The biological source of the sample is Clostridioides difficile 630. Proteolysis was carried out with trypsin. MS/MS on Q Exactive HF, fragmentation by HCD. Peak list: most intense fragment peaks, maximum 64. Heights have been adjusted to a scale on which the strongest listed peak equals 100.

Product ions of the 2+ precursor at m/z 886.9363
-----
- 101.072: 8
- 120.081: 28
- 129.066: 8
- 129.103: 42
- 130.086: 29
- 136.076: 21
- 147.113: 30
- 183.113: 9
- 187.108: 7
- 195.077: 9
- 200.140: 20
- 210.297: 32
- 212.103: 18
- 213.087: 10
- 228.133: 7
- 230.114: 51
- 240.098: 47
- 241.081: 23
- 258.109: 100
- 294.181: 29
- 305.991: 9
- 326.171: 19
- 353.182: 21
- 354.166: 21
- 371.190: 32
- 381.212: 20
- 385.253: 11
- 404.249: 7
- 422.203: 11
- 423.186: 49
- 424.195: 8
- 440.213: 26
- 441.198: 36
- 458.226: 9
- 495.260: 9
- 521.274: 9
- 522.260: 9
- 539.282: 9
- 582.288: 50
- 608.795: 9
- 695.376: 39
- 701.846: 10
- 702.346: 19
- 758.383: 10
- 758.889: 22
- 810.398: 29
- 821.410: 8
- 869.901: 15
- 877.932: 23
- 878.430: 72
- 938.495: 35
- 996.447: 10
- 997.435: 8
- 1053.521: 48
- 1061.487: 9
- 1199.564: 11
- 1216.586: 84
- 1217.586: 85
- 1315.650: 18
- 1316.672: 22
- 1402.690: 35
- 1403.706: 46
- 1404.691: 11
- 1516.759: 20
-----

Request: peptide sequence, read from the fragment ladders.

The precursor, m/z 886.9363 with charge state 2+, has neutral mass 1771.858 Da.

For the y series, read from the C-terminus and start from water plus a proton (19.018):
y1 147.113: +128.095 = K
y2 294.181: +147.068 = F
y3 381.212: +87.031 = S
y4 495.260: +114.048 = N
y5 582.288: +87.028 = S
y6 695.376: +113.088 = L/I
y7 810.398: +115.022 = D
y8 938.495: +128.097 = K
y9 1053.521: +115.026 = D
y10 1216.586: +163.065 = Y
y11 1315.650: +99.064 = V
y12 1402.690: +87.040 = S
Final y -> MH+: 370.18 = a stretch of undetermined residues

Take a proton (1.007) as the start and read the b series from the N-terminus:
b2 258.109: +257.102 = a gap (could be A + W, or C(+57.02) + P, or E + Q, in either order)
b3 371.190: +113.081 = L/I
b4 458.226: +87.036 = S

Result: {257.102}LSVYDKDLSNSFK, incomplete where a mass is shown. Mass does not tell L from I, so L stands for either.

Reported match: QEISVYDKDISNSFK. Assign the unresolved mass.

The gap of 257.102 is QE, calculated 257.101.
Calculated mass 1771.863 Da; observed 1771.858 Da.

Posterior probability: 99%
Peak identities:
| m/z | ion |
|---|---|
| 101.072 | a1 |
| 120.081 | immonium F |
| 129.103 | y1-H2O |
| 130.086 | y1-NH3 |
| 136.076 | immonium Y |
| 147.113 | y1 |
| 187.108 | internal-SV |
| 230.114 | a2 |
| 240.098 | b2-H2O |
| 241.081 | b2-NH3 |
| 258.109 | b2 |
| 294.181 | y2 |
| 353.182 | b3-H2O |
| 354.166 | b3-NH3 |
| 371.190 | b3 |
| 381.212 | y3 |
| 440.213 | b4-H2O |
| 441.198 | b4-NH3 |
| 458.226 | b4 |
| 495.260 | y4 |
| 539.282 | b5-H2O |
| 582.288 | y5 |
| 608.795 | y10^2 |
| 695.376 | y6 |
| 701.846 | y12^2 |
| 702.346 | b6-H2O |
| 758.383 | y13^2 |
| 810.398 | y7 |
| 877.932 | precursor-H2O^2 |
| 878.430 | precursor-NH3^2 |
| 938.495 | y8 |
| 1053.521 | y9 |
| 1061.487 | b9-NH3 |
| 1199.564 | y10-NH3 |
| 1216.586 | y10 |
| 1217.586 | y10 M+1 |
| 1315.650 | y11 |
| 1402.690 | y12 |